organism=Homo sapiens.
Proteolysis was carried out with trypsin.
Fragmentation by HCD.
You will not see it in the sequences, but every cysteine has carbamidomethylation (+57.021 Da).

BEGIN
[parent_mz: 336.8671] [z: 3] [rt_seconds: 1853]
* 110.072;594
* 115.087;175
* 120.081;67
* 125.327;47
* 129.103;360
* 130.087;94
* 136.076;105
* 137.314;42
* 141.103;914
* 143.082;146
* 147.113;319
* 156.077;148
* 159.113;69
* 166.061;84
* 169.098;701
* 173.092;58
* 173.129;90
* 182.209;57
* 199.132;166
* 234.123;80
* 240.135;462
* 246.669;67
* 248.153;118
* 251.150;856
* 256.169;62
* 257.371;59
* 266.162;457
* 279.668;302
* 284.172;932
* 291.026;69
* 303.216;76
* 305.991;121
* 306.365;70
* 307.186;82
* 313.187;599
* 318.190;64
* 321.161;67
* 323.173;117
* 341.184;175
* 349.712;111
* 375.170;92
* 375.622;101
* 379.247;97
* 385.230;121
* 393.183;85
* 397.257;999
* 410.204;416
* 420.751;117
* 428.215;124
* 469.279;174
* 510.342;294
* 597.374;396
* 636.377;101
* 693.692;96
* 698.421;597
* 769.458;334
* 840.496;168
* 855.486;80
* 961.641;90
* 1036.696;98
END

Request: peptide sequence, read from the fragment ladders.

A precursor at m/z 336.8671 with charge 3+ means a neutral mass of 1007.579 Da.

The y-ion series, read from the C-terminus, with a start of 19.018 (water plus a proton):
y1 147.113: +128.095 = K
y2 284.172: +137.059 = H
y3 397.257: +113.085 = L/I
y4 510.342: +113.085 = L/I
y5 597.374: +87.032 = S
y6 698.421: +101.047 = T
y7 769.458: +71.037 = A
y8 840.496: +71.038 = A
The last y ion falls 168.09 short of MH+, which corresponds to a gap (could be A + P, in either order)

From a start of one proton (1.007), the b ions read from the N-terminal end:
b2 169.098: +168.091 = a gap (could be A + P, in either order)
b3 240.135: +71.037 = A

Partial sequence: (168.091 Da)AATSLLHK. L stands for leucine or isoleucine, which have the same mass.

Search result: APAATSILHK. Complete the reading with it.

168.091 = AP (calculated 168.090)
Peptide mass: 1007.576 Da (calculated).

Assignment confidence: 99%
What each peak is:
immonium H	110.072
int AA-CO	115.087
y1-H2O	129.103
y1-NH3	130.087
a2	141.103
int AA	143.082
y1	147.113
b2	169.098
int AT	173.092
y3²⁺	199.132
b3	240.135
int LH	251.150
y2-H2O	266.162
y2	284.172
y9³⁺	313.187
int PAAT	341.184
y6²⁺	349.712
y3-H2O	379.247
y7²⁺	385.230
y3	397.257
y8²⁺	420.751
int PAATS	428.215
y9²⁺	469.279
y4	510.342
y5	597.374
y6	698.421
y7	769.458
y8	840.496